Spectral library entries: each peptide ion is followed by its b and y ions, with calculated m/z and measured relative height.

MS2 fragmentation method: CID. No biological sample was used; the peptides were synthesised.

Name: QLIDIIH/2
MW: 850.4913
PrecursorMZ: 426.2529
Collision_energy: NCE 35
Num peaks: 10
156.077 8 y1
242.150 11 b2
269.161 100 y2
305.682 68 y5^2
355.234 8 b3
362.224 5 y6^2
382.245 70 y3
497.272 97 y4
610.356 43 y5
696.429 8 b6

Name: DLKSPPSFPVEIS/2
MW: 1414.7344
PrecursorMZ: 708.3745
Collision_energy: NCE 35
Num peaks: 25
219.134 4 y2
229.118 1 b2
348.177 3 y3
357.213 10 b3
444.245 16 b4
485.256 2 b9^2
534.790 3 b10^2
541.298 8 b5
544.298 68 y5
594.319 16 y11^2
599.311 47 b11^2
638.351 4 b6
650.861 4 y12^2
655.853 100 b12^2
691.366 14 y6
725.383 8 b7
778.398 2 y7
872.451 74 b8
875.451 7 y8
969.504 4 b9
972.504 24 y9
1059.536 41 y10
1068.572 14 b10
1187.631 6 y11
1197.615 23 b11

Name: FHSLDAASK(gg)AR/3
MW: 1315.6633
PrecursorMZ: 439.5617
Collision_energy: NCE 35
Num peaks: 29
143.071 2 b2^2
175.119 9 y1
243.129 15 b4^2
244.651 11 y3^2
246.156 46 y2
285.135 56 b2
288.167 48 y4^2
300.642 3 b5^2
323.685 23 y5^2
336.161 12 b6^2
359.204 61 y6^2
372.167 47 b3
415.196 23 b8^2
416.717 10 y7^2
473.259 4 y8^2
485.251 13 b4
488.294 39 y3
516.775 30 y9^2
536.265 30 b9^2
571.783 14 b10^2
575.326 100 y4
585.305 26 y10^2
600.278 55 b5
646.363 9 y5
671.315 34 b6
717.400 26 y6
742.352 25 b7
829.384 3 b8
832.427 3 y7

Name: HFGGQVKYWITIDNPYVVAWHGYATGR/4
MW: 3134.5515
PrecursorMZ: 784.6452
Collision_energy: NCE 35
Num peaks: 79
284.148 1 y5^2
285.135 10 b2
312.659 3 y6^2
333.188 3 y3
340.167 3 y9^3
342.156 6 b3
373.189 2 y10^3
377.703 2 b7^2
381.188 7 y7^2
399.178 2 b4
404.225 4 y4
406.212 4 y11^3
439.896 6 b11^3
459.235 8 b8^2
460.567 4 y12^3
474.228 7 y8^2
477.591 2 b12^3
492.918 3 y13^3
509.746 4 y9^2
515.933 7 b13^3
527.236 10 b5
552.275 20 b9^2
553.947 6 b14^3
559.281 8 y10^2
567.289 11 y5
569.274 2 y15^3
586.298 11 b15^3
608.815 20 y11^2
624.310 33 y6
626.305 30 b6
640.651 7 y17^3
659.341 10 b11^2
673.676 9 b17^3
678.346 11 y18^3
690.346 18 y12^2
706.698 15 b18^3
715.883 7 b12^2
738.873 56 y13^2
740.373 26 y19^3
754.399 29 b7
761.369 37 y7
773.396 40 b13^2
792.404 2 b20^3
794.727 3 y20^3
795.894 18 y14^2
830.418 25 b14^2
837.425 7 y21^3
838.090 12 b21^3
853.408 55 y15^2
857.097 11 b22^3
870.448 9 y22^3
878.944 7 b15^2
909.950 44 y16^2
911.452 28 b23^3
913.134 12 y23^3
917.463 7 b8
935.131 8 b24^3
947.448 33 y8
951.149 63 y25^3
960.474 100 y17^2
968.813 4 b25^3
987.821 12 b26^3
1000.171 35 y26^3
1010.010 16 b17^2
1017.016 47 y18^2
1018.485 49 y9
1059.544 4 b18^2
1095.062 10 b19^2
1103.542 7 b9
1110.055 26 y19^2
1117.554 15 y10
1188.102 2 b20^2
1191.587 15 y20^2
1216.626 7 b10
1255.634 2 y21^2
1256.632 2 b21^2
1317.674 2 b11
1366.674 2 b23^2
1476.738 2 y13

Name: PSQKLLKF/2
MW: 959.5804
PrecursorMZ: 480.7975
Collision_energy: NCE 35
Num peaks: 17
166.086 59 y1
185.092 4 b2
294.181 10 y2
313.151 2 b3
334.211 2 b6^2
388.755 11 y6^2
398.258 100 b7^2
407.265 22 y3
432.271 3 y7^2
441.246 5 b4
520.349 4 y4
554.330 5 b5
648.444 7 y5
667.414 19 b6
776.503 7 y6
795.509 54 b7
863.535 6 y7

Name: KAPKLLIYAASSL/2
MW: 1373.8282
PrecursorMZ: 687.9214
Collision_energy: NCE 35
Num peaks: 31
200.139 3 b2
219.134 9 y2
297.192 2 b3
306.166 18 y3
377.203 8 y4
382.773 2 b7^2
425.287 5 b4
448.240 12 y5
464.305 4 b8^2
499.823 6 b9^2
535.342 32 b10^2
538.371 18 b5
539.829 10 y10^2
578.858 90 b11^2
588.355 57 y11^2
611.304 56 y6
622.374 70 b12^2
623.874 24 y12^2
651.455 56 b6
724.388 26 y7
764.539 100 b7
837.472 15 y8
927.603 60 b8
950.556 7 y9
998.640 50 b9
1069.677 74 b10
1078.651 2 y10
1156.709 21 b11
1175.703 51 y11
1243.741 2 b12
1246.741 25 y12

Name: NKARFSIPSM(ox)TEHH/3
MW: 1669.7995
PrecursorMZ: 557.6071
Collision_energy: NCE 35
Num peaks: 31
235.645 1 b4^2
243.145 11 b2
293.136 5 y2
309.180 3 b5^2
314.182 8 b3
335.634 1 y5^2
352.696 3 b6^2
379.150 3 y6^2
409.238 44 b7^2
422.178 3 y3
427.677 89 y7^2
457.764 5 b8^2
470.283 4 b4
484.219 5 y8^2
501.280 13 b9^2
523.226 41 y4
527.735 17 y9^2
601.269 1 y10^2
617.352 3 b5
625.322 5 b11^2
670.261 9 y5
679.320 9 y11^2
689.843 7 b12^2
704.384 8 b6
714.838 67 y12^2
757.293 23 y6
758.372 100 b13^2
778.886 4 y13^2
817.468 60 b7
854.346 48 y7
1001.553 1 b9

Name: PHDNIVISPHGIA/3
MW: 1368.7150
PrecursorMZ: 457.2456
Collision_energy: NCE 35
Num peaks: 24
199.113 2 y4^2
203.139 6 y2
235.119 1 b2
247.640 1 y5^2
289.140 7 b5^2
291.156 8 y6^2
338.674 100 b6^2
347.698 46 y7^2
395.216 42 b7^2
397.219 19 y4
438.732 46 b8^2
464.189 4 b4
494.272 8 y5
555.788 3 b10^2
568.309 2 y11^2
577.273 67 b5
581.304 37 y6
584.299 6 b11^2
636.838 2 y12^2
640.841 22 b12^2
676.341 30 b6
694.388 98 y7
789.425 3 b7
793.457 5 y8

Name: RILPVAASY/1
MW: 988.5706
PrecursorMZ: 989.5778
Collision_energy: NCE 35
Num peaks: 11
383.277 18 b3
411.187 4 y4
480.329 4 b4
510.256 1 y5
579.398 19 b5
607.309 39 y6
650.435 22 b6
720.393 16 y7
721.472 37 b7
808.504 100 b8
833.477 2 y8

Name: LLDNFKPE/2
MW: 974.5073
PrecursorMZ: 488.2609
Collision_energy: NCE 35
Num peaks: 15
227.175 26 b2
245.113 23 y2
342.202 9 b3
366.208 2 b6^2
373.208 13 y3
375.177 2 y6^2
414.734 2 b7^2
431.719 8 y7^2
456.245 10 b4
520.277 8 y4
603.314 8 b5
634.320 14 y5
731.409 11 b6
749.346 100 y6
862.430 5 y7

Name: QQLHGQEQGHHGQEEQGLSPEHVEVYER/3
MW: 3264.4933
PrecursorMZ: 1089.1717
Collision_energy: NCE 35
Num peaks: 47
467.225 12 y3
564.289 2 b5
566.293 21 y4
579.283 4 y9^2
622.799 6 y10^2
695.336 27 y5
707.852 6 y12^2
771.881 6 y13^2
794.404 19 y6
797.859 4 b14^2
821.390 4 b7
836.402 10 y14^2
862.380 6 b15^2
900.924 6 y15^2
926.409 4 b16^2
931.463 37 y7
949.449 4 b8
954.920 2 b17^2
964.953 2 y16^2
993.464 63 y17^2
1006.470 4 b9
1011.462 12 b18^2
1054.978 6 b19^2
1060.506 4 y8
1061.993 75 y18^2
1130.522 10 y19^2
1143.529 4 b10
1157.559 100 y9
1159.033 75 y20^2
1168.026 4 b21^2
1223.062 15 y21^2
1236.555 4 b22^2
1244.591 75 y10
1280.588 4 b11
1287.584 21 y22^2
1350.611 4 b24^2
1351.613 8 y23^2
1357.675 10 y11
1380.124 79 y24^2
1414.696 27 y12
1448.653 31 y25^2
1505.195 17 y26^2
1542.755 10 y13
1546.198 2 b27^2
1671.797 10 y14
1800.840 4 y15
1985.920 4 y17

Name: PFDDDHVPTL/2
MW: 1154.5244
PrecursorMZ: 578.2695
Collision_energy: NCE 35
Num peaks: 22
233.150 6 y2
245.128 4 b2
330.202 66 y3
360.155 4 b3
364.138 2 b6^2
413.672 3 b7^2
429.271 11 y4
456.209 4 y8^2
462.198 4 b8^2
475.182 8 b4
512.722 65 b9^2
529.743 3 y9^2
566.330 4 y5
590.209 4 b5
681.357 3 y6
727.268 10 b6
796.384 1 y7
826.337 100 b7
911.411 13 y8
923.389 2 b8
1024.437 3 b9
1058.479 4 y9

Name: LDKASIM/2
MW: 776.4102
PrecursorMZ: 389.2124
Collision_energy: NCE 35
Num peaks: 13
150.058 54 y1
229.118 23 b2
263.142 7 y2
314.687 4 b6^2
332.670 2 y6^2
350.174 2 y3
357.213 7 b3
421.212 4 y4
428.250 3 b4
515.282 8 b5
549.307 50 y5
628.366 100 b6
664.333 32 y6